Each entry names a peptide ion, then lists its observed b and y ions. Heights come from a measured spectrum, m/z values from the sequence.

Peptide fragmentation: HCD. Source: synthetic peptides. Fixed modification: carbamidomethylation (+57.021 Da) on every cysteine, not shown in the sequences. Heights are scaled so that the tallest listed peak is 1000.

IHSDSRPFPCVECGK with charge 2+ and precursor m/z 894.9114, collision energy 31
```text
147.113 (107) y1
204.134 (298) y2
251.150 (1000) b2
338.182 (177) b3
364.165 (869) y3
453.209 (407) b4
493.208 (383) y4
592.276 (142) y5
599.277 (105) b10^2
648.811 (97) b11^2
668.810 (189) y11^2
696.342 (305) b6
713.333 (198) b12^2
752.307 (40) y6
769.840 (323) y13^2
793.348 (180) b13^2
821.859 (61) b14^2
838.369 (806) y14^2
849.359 (552) y7
940.464 (397) b8
1093.480 (212) y9
1197.547 (63) b10
1296.615 (213) b11
1336.614 (515) y11
1425.658 (465) b12
1451.641 (99) y12
1538.673 (472) y13
1642.710 (29) b14
```

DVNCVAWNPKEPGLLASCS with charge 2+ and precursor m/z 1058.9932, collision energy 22
```text
215.103 (19) b2
266.081 (514) y2
329.146 (67) b3
353.113 (567) y3
424.150 (415) y4
489.176 (202) b4
537.234 (303) y5
588.245 (267) b5
650.318 (40) y6
659.282 (470) b6
707.339 (14) y7
734.338 (16) b13^2
790.880 (133) b14^2
804.392 (864) y8
845.361 (464) b7
847.422 (260) b15^2
882.941 (407) b16^2
894.924 (50) y16^2
926.457 (193) b17^2
933.435 (89) y9
951.945 (130) y17^2
959.404 (423) b8
1006.472 (140) b18^2
1056.457 (24) b9
1061.530 (52) y10
1158.582 (1000) y11
1184.552 (20) b10
1272.625 (375) y12
1313.594 (325) b11
1458.705 (72) y13
1529.742 (34) y14
1580.753 (12) b14
```

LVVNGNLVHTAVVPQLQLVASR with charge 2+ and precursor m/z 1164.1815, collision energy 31
```text
213.160 (81) b2
597.336 (96) b6
710.420 (123) b7
946.547 (96) b9
1011.595 (1000) y9
1047.595 (70) b10
1110.663 (333) y10
1118.632 (61) b11
1209.731 (94) y11
1217.700 (202) b12
1280.769 (329) y12
1316.769 (224) b13
1381.816 (399) y13
1518.875 (713) y14
1617.943 (206) y15
```

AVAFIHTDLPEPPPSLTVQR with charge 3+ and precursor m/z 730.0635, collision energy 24
```text
171.113 (21) b2
175.119 (5) y1
242.150 (8) b3
303.178 (3) y2
389.218 (7) b4
400.735 (33) y7^2
402.246 (4) y3
428.222 (2) b8^2
449.261 (164) y8^2
484.764 (6) b9^2
497.788 (1000) y9^2
502.302 (4) b5
503.294 (7) y4
533.290 (23) b10^2
597.811 (22) b11^2
610.835 (18) y11^2
616.378 (4) y5
639.361 (12) b6
646.338 (23) b12^2
667.377 (1) y12^2
694.864 (7) b13^2
703.410 (10) y6
740.409 (11) b7
800.462 (103) y7
843.944 (4) y15^2
855.436 (31) b8
897.515 (123) y8
900.486 (2) y16^2
968.520 (158) b9
974.020 (5) y17^2
994.568 (107) y9
1009.539 (13) y18^2
1065.573 (4) b10
1123.611 (9) y10
1194.615 (272) b11
1220.663 (4) y11
1291.668 (6) b12
```

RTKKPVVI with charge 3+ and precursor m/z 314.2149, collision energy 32
```text
132.102 (930) y1
257.677 (316) b4^2
306.203 (237) b5^2
342.244 (482) y6^2
355.737 (1000) b6^2
386.251 (339) b3
405.271 (246) b7^2
514.346 (856) b4
```

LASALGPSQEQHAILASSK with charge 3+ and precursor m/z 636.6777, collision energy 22
```text
147.113 (19) y1
185.128 (211) b2
272.160 (123) b3
343.198 (148) b4
456.282 (138) b5
513.303 (36) b6
698.365 (433) y13^2
726.876 (1000) y14^2
783.418 (412) y15^2
818.936 (115) y16^2
862.452 (614) y17^2
897.971 (137) y18^2
```

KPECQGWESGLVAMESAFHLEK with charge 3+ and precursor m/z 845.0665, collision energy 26
```text
147.113 (281) y1
276.155 (125) y2
526.298 (201) y4
580.245 (186) b10^2
581.782 (220) y10^2
631.316 (293) y11^2
636.788 (502) b11^2
673.367 (179) y5
686.322 (286) b12^2
721.840 (351) b13^2
744.404 (148) y6
831.436 (382) y7
960.479 (357) y8
1009.986 (131) y18^2
1015.430 (127) b8
1091.519 (843) y9
1159.484 (385) b10
1162.556 (1000) y10
1194.043 (421) b21^2
1261.625 (347) y11
1272.568 (384) b11
1371.636 (336) b12
1518.762 (176) y14
```

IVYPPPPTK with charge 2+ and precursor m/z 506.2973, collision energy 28
```text
147.113 (16) y1
213.160 (655) b2
248.160 (5) y2
270.163 (51) y5^2
318.689 (397) y6^2
345.213 (32) y3
376.223 (72) b3
400.221 (281) y7^2
442.266 (215) y4
449.755 (3) y8^2
473.276 (7) b4
539.319 (732) y5
570.329 (4) b5
636.372 (1000) y6
799.435 (504) y7
898.503 (38) y8
```

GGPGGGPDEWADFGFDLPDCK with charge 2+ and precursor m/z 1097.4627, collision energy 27
```text
147.113 (53) y1
212.103 (52) b3
269.124 (70) b4
307.143 (345) y2
383.167 (129) b6
422.170 (59) y3
519.223 (1000) y4
595.247 (67) b8
632.307 (390) y5
724.290 (156) b9
747.334 (164) y6
894.403 (89) y7
906.383 (113) y15^2
910.369 (149) b10
951.424 (210) y8
963.404 (111) y17^2
1040.441 (501) y19^2
1096.433 (99) b12
1098.492 (289) y9
1213.519 (163) y10
1243.501 (88) b13
1284.557 (244) y11
1470.636 (210) y12
1562.618 (87) b16
1675.702 (107) b17
```

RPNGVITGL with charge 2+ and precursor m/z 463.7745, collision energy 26
```text
132.102 (402) y1
189.123 (694) y2
254.161 (41) b2
262.651 (59) b5^2
290.171 (442) y3
319.193 (28) b6^2
369.716 (151) b7^2
398.227 (117) b8^2
524.294 (398) b5
637.378 (1000) b6
738.426 (886) b7
795.447 (630) b8
```

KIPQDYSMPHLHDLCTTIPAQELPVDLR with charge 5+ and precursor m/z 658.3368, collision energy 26
```text
175.119 (20) y1
242.186 (24) b2
288.203 (179) y2
300.179 (269) y5^2
356.721 (37) y6^2
403.230 (38) y3
485.272 (11) y8^2
502.298 (40) y4
521.586 (5) b13^3
559.280 (4) b14^3
569.317 (31) y10^2
582.325 (20) b5
599.351 (1000) y5
612.624 (12) b15^3
646.306 (19) b16^3
655.832 (5) b11^2
679.989 (65) b17^3
712.435 (61) y6
717.684 (27) b18^3
724.361 (6) b12^2
750.034 (16) b19^3
773.714 (17) b20^3
781.875 (8) b13^2
816.400 (19) b21^3
832.420 (6) b7
838.417 (18) b14^2
841.478 (87) y7
859.414 (31) b22^3
918.432 (10) b15^2
968.956 (13) b16^2
1019.480 (75) b17^2
1076.022 (216) b18^2
1160.067 (15) b20^2
```

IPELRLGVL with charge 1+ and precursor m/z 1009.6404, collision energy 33
```text
211.144 (60) b2
340.187 (140) b3
557.377 (130) y5
609.372 (226) b5
670.461 (1000) y6
722.456 (71) b6
878.546 (149) b8
896.556 (999) y8
```

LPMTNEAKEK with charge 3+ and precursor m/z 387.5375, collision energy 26
```text
147.113 (173) y1
211.144 (36) b2
238.147 (120) y4^2
276.155 (82) y2
359.690 (22) y6^2
404.250 (70) y3
410.214 (200) y7^2
443.229 (24) b8^2
443.232 (24) b4
475.287 (137) y4
475.734 (341) y8^2
524.261 (1000) y9^2
604.330 (81) y5
718.373 (171) y6
819.421 (461) y7
950.461 (201) y8
```